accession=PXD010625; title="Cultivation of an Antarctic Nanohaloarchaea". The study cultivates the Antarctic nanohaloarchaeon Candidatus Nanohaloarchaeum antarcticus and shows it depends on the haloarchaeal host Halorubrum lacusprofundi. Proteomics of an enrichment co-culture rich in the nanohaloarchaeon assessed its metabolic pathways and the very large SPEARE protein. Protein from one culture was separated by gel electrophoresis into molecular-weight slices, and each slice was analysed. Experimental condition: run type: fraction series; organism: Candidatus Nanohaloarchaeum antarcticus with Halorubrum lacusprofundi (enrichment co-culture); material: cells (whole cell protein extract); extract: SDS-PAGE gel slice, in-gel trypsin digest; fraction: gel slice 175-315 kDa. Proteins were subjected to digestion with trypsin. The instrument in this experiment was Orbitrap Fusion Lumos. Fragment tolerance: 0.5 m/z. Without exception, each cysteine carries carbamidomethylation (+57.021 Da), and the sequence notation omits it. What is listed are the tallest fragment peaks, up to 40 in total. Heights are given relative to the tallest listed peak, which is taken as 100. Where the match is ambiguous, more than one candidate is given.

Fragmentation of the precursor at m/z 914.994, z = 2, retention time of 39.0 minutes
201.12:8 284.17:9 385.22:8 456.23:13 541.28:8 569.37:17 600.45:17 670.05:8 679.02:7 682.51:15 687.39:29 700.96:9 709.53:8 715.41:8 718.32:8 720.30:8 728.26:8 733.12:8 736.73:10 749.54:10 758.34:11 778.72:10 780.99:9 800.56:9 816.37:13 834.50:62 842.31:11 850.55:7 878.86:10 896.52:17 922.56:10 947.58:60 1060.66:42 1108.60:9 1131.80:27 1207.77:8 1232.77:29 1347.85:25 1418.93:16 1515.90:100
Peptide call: EAIPADTALLFSGVATPR (prob. 0.99)
Elemental formula: C82H133N21O26; Explained intensity: 67%; Neutral mass: 1827.973 Da; Order not fixed by the main ion series: G13-R18
Fragment assignments:
m/z 1515.90: y15+
m/z 834.50: y8+
m/z 947.58: y9+
m/z 1060.66: y10+
m/z 687.39: y7+
m/z 1232.77: y12+
m/z 1131.80: y11+
m/z 1347.85: y13+
m/z 600.45: y6+
m/z 569.37: a6+
m/z 1418.93: y14+
m/z 758.34: y15++
m/z 749.54: y15-H2O++
m/z 700.96: y14-H2O++
m/z 201.12: b2+
m/z 850.55: y17++